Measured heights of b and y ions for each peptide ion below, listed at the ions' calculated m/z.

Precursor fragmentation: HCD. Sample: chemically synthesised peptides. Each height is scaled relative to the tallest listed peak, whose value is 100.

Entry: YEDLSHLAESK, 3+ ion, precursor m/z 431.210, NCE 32
147.113 62 y1
234.145 100 y2
293.113 33 b2
342.687 30 y6(2+)
363.187 13 y3
386.203 24 y7(2+)
408.140 10 b3
429.703 2 b7(2+)
434.225 37 y4
442.745 31 y8(2+)
465.222 6 b8(2+)
500.259 54 y9(2+)
521.224 4 b4
547.309 50 y5
564.780 29 y10(2+)
573.259 1 b10(2+)
684.367 21 y6
745.315 3 b6
771.400 49 y7
858.399 1 b7
884.484 8 y8
929.436 1 b8
999.511 1 y9
1058.479 1 b9

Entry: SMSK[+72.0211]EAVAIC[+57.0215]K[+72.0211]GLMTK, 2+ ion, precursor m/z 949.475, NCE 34
147.113 100 y1
219.080 27 b2
248.160 67 y2
379.201 21 y3
549.307 53 y5
706.308 30 b6
876.413 30 b8

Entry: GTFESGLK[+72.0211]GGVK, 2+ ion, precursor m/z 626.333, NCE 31
147.113 21 y1
159.076 12 b2
246.181 2 y2
303.203 10 y3
306.145 6 b3
360.224 34 y4
365.727 1 y7(2+)
409.243 6 y8(2+)
435.187 4 b4
446.724 1 b8(2+)
475.235 1 b9(2+)
522.219 2 b5
547.298 6 y10(2+)
560.340 24 y5
579.241 1 b6
673.424 12 y6
692.325 2 b7
730.446 38 y7
817.478 100 y8
946.520 41 y9
1093.589 15 y10

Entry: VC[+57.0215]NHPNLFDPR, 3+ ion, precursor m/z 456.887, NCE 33
175.119 28 y1
260.106 2 b2
272.172 100 y2
361.656 3 b6(2+)
511.208 5 b4
534.267 1 y4
722.304 3 b6
835.388 3 b7
858.447 7 y7

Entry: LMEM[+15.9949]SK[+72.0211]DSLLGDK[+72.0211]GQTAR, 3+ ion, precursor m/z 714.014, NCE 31
175.119 23 y1
245.132 10 b2
246.156 19 y2
347.204 14 y3
366.704 5 y6(2+)
374.174 6 b3
424.217 7 y7(2+)
452.728 5 y8(2+)
462.196 2 b7(2+)
475.262 9 y4
505.712 15 b8(2+)
509.270 16 y9(2+)
521.210 4 b4
532.284 48 y5
608.242 6 b5
609.328 3 y11(2+)
618.796 1 b10(2+)
647.307 8 b11(2+)
704.820 5 b12(2+)
732.400 30 y6
766.899 4 y13(2+)
808.358 4 b6
847.427 23 y7
883.933 34 y15(2+)
897.418 13 b15(2+)
904.448 100 y8
923.385 9 b7
1010.417 10 b8
1017.532 32 y9
1123.501 7 b9
1217.648 1 y11
1236.585 4 b10
1293.606 1 b11
1332.675 6 y12
1408.633 2 b12
1532.792 1 y13
1665.771 1 b14

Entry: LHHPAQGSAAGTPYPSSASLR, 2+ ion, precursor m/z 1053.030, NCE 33
175.119 12 y1
251.150 59 b2
388.209 94 b3
717.389 17 y7
859.429 10 y18(2+)
927.958 21 y19(2+)
977.505 30 y9
1078.553 8 y10
1135.574 15 y11
1206.611 10 y12
1277.648 11 y13
1421.702 16 y15
1620.798 17 y17
1717.850 100 y18

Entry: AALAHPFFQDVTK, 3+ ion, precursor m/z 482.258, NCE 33
143.081 22 b2
147.113 31 y1
248.160 22 y2
347.229 12 y3
462.256 8 y4
464.262 5 b5
491.256 15 y8(2+)
492.259 8 b9(2+)
559.785 10 y9(2+)
590.314 5 y5
651.846 10 y11(2+)
687.364 7 y12(2+)
737.383 17 y6
884.451 16 y7
981.504 100 y8
983.510 8 b9
1118.563 5 y9

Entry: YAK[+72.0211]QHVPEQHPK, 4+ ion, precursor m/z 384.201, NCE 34
147.113 35 y1
235.108 7 b2
244.166 88 y2
255.145 37 y4(2+)
350.674 10 b5(2+)
368.193 27 y6(2+)
381.224 18 y3
435.224 21 b3
509.283 41 y4
563.282 11 b4
638.326 25 y5
700.341 9 b5
735.378 100 y6

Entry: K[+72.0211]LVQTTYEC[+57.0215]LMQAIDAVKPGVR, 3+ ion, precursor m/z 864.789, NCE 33
175.119 24 y1
314.207 64 b2
413.276 51 b3
428.262 100 y4
541.334 9 b4
556.357 41 y5
642.858 6 y12(2+)
655.425 13 y6
699.400 6 y13(2+)
726.462 47 y7
841.489 60 y8
906.493 5 b7
954.573 37 y9
1025.610 54 y10
1035.536 7 b8
1153.669 33 y11
1160.090 6 b20(2+)
1284.709 32 y12
1397.793 12 y13

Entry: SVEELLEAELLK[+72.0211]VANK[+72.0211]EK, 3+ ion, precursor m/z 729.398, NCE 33
147.113 15 y1
187.108 45 b2
276.155 7 y2
316.150 16 b3
445.193 23 b4
476.271 23 y3
480.772 10 y7(2+)
558.277 16 b5
590.314 41 y4
661.352 95 y5
671.361 8 b6
760.420 100 y6
800.404 14 b7
871.441 15 b8
960.536 69 y7
1000.483 16 b9
1073.620 27 y8
1113.567 7 b10
1186.704 9 y9
1315.747 10 y10
1386.784 7 y11
1515.826 6 y12

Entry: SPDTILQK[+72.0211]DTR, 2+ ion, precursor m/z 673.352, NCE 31
175.119 28 y1
185.092 30 b2
276.167 63 y2
300.119 32 b3
360.188 3 y5(2+)
391.194 7 y3
401.167 31 b4
416.730 3 y6(2+)
473.272 1 y7(2+)
478.258 2 b8(2+)
514.251 16 b5
523.796 1 y8(2+)
581.309 1 y9(2+)
591.310 18 y4
627.335 5 b6
629.836 14 y10(2+)
719.368 48 y5
755.393 3 b7
832.452 100 y6
945.536 32 y7
955.509 1 b8
1046.584 26 y8
1070.536 1 b9
1161.611 25 y9

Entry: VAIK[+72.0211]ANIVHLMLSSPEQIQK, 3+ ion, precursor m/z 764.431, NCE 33
147.113 48 y1
171.113 79 b2
275.171 53 y2
284.197 12 b3
371.708 11 y6(2+)
388.255 50 y3
484.313 11 b4
509.806 27 b9(2+)
516.314 20 y4
566.348 16 b10(2+)
669.393 9 b6
705.874 31 y12(2+)
742.409 64 y6
755.408 8 y13(2+)
829.441 31 y7
868.972 32 y15(2+)
881.545 11 b8
904.490 69 y16(2+)
916.473 80 y8
1004.548 100 y17(2+)
1029.557 69 y9
1061.090 27 y18(2+)
1096.609 12 y19(2+)
1160.598 83 y10
1273.682 49 y11
1410.741 56 y12
1509.809 18 y13

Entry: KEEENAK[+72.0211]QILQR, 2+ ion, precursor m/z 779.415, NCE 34
175.119 100 y1
258.145 27 b2
303.178 27 y2
351.159 7 b6(2+)
387.187 14 b3
416.262 49 y3
529.346 29 y4
657.404 43 y5
857.520 41 y6
901.426 10 b7
928.557 43 y7
1042.600 34 y8
1171.643 20 y9
1300.686 27 y10
1429.728 15 y11

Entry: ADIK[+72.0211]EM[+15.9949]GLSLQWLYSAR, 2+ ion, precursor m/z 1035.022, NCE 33
175.119 70 y1
246.156 23 y2
300.155 21 b3
333.188 28 y3
496.251 54 y4
500.271 24 b4
517.247 18 b9(2+)
609.336 34 y5
629.314 11 b5
776.349 20 b6
795.415 48 y6
833.371 11 b7
923.473 56 y7
947.966 9 b16(2+)
1036.557 47 y8
1123.589 100 y9
1236.674 10 y10
1293.695 65 y11
1440.730 13 y12